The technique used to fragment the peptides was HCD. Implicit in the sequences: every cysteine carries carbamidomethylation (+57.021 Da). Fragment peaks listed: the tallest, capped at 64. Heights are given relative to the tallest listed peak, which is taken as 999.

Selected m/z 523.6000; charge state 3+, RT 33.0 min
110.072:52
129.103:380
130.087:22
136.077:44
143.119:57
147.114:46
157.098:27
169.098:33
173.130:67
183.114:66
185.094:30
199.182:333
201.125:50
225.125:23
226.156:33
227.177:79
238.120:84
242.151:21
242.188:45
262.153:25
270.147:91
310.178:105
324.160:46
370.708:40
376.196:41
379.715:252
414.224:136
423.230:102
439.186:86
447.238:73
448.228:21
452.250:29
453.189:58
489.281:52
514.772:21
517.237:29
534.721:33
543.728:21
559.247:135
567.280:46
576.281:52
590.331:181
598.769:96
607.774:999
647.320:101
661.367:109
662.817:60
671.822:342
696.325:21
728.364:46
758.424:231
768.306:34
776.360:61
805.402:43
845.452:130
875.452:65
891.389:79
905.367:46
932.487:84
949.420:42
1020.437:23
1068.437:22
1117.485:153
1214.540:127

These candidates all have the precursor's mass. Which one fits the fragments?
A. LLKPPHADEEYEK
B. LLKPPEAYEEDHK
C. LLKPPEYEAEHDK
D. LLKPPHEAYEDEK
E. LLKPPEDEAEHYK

The answer is LLKPPEDEAEHYK, option E.

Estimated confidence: 90%
Assigned peaks: [(147.114, "y1"), (310.178, "y2"), (447.238, "y3"), (576.281, "y4"), (647.320, "y5"), (324.160, "y5^2"), (776.360, "y6"), (891.389, "y7"), (1020.437, "y8"), (1117.485, "y9"), (559.247, "y9^2"), (1214.540, "y10"), (607.774, "y10^2"), (671.822, "y11^2"), (728.364, "y12^2"), (227.177, "b2"), (129.103, "y1-18"), (130.087, "y1-17"), (598.769, "y10-18^2"), (662.817, "y11-18^2"), (199.182, "a2"), (226.156, "int(KP)"), (242.188, "int(LK)"), (439.186, "int(PPED)"), (452.250, "int(KPPE)"), (110.072, "immonium H"), (136.077, "immonium Y")]